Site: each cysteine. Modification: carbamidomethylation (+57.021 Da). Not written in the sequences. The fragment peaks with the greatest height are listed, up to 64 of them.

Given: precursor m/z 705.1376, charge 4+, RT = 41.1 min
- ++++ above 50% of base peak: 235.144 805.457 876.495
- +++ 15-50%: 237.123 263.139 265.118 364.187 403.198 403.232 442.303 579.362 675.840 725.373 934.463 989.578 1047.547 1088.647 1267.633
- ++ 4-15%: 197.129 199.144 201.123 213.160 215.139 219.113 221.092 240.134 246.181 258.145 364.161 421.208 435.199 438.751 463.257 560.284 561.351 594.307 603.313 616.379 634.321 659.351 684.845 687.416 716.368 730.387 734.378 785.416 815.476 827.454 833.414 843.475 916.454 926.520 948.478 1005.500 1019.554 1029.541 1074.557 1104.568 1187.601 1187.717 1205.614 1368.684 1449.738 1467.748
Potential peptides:
* VYTTRPDTIYGVTYVVIAPEHPVVK [0.99]
Mods: none | Elemental formula: C132H205N31O37 | Theoretical neutral mass: 2816.5113 Da | Intensity explained: 79% | Bond coverage: 15 of 24 | Protein's organism: Acetivibrio thermocellus | Order not fixed by the main ion series: V1-Y2, T4-D7, Y10-G11, V12-T13, P19-E20, P22-V23, V24-K25
Ions assigned: {"805.46": "y7", "235.14": "a2", "876.50": "y8", "442.30": "y4", "989.58": "y9", "1088.65": "y10", "263.14": "b2", "1047.55": "b9", "934.46": "b8", "403.23": "y7²⁺", "265.12": "int(YT)", "1267.63": "b11", "237.12": "int(YT-CO)", "579.36": "y5", "364.19": "b3", "725.37": "b13-H2O²⁺", "734.38": "b13²⁺", "201.12": "int(VT)", "240.13": "int(GVT-H2O)", "438.75": "y8²⁺", "634.32": "b11²⁺", "364.16": "int(PEH)", "659.35": "int(PEHPVV)", "258.15": "int(GVT)", "833.41": "b7", "246.18": "y2", "213.16": "int(VI)", "1187.72": "y11", "421.21": "int(YGVT)", "916.45": "b8-H2O", "1019.55": "a9", "199.14": "int(VV)", "221.09": "int(YG)", "215.14": "int(TI)", "1467.75": "b13", "1029.54": "b9-H2O", "463.26": "int(VTYV)", "435.20": "int(APEH)", "1449.74": "b13-H2O", "560.28": "int(PEHPV)", "197.13": "int(PV)"}

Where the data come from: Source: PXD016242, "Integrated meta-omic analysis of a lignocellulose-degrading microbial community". Conditions of this sample: organism: SEM1b microbial consortium (Ruminiclostridium thermocellum, Coprothermobacter proteolyticus, Methanothermobacter thermautotrophicus and others); material: cells from culture; medium: spruce cellulose medium; time: 23 h. Enzyme used for proteolysis: trypsin. Run on Q Exactive, fragmented with HCD.